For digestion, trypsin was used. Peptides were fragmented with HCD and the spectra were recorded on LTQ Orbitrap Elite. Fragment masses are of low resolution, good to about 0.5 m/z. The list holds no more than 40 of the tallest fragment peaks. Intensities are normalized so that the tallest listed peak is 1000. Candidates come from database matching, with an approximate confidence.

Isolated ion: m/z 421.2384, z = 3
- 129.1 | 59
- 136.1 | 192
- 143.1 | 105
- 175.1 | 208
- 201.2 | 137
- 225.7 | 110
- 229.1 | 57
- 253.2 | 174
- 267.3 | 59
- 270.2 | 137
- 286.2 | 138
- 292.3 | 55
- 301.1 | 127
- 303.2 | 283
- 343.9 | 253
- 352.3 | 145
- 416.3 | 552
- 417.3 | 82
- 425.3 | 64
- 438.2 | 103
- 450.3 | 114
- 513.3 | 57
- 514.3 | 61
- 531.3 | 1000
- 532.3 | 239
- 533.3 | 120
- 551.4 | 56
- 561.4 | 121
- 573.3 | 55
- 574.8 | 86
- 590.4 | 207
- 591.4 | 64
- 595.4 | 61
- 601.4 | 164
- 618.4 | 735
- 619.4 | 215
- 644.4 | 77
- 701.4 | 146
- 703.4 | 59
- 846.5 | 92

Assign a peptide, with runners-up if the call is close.
* LRYQGLDLQR (confident, 99%)

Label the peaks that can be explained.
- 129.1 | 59 unassigned
- 136.1 | 192 imm Y
- 143.1 | 105 unassigned
- 175.1 | 208 y1
- 201.2 | 137 unassigned
- 225.7 | 110 unassigned
- 229.1 | 57 unassigned
- 253.2 | 174 b2-17
- 267.3 | 59 unassigned
- 270.2 | 137 b2
- 286.2 | 138 y2-17
- 292.3 | 55 unassigned
- 301.1 | 127 b5-17^2 or b5-18^2
- 303.2 | 283 y2
- 343.9 | 253 unassigned
- 352.3 | 145 unassigned
- 416.3 | 552 y3
- 417.3 | 82 y3 isotope
- 425.3 | 64 unassigned
- 438.2 | 103 unassigned
- 450.3 | 114 unassigned
- 513.3 | 57 y4-18
- 514.3 | 61 y4-17
- 531.3 | 1000 y4
- 532.3 | 239 y4 isotope
- 533.3 | 120 unassigned
- 551.4 | 56 unassigned
- 561.4 | 121 b4
- 573.3 | 55 unassigned
- 574.8 | 86 y9^2
- 590.4 | 207 unassigned
- 591.4 | 64 unassigned
- 595.4 | 61 unassigned
- 601.4 | 164 b5-17
- 618.4 | 735 b5
- 619.4 | 215 b5 isotope
- 644.4 | 77 y5
- 701.4 | 146 y6
- 703.4 | 59 unassigned
- 846.5 | 92 b7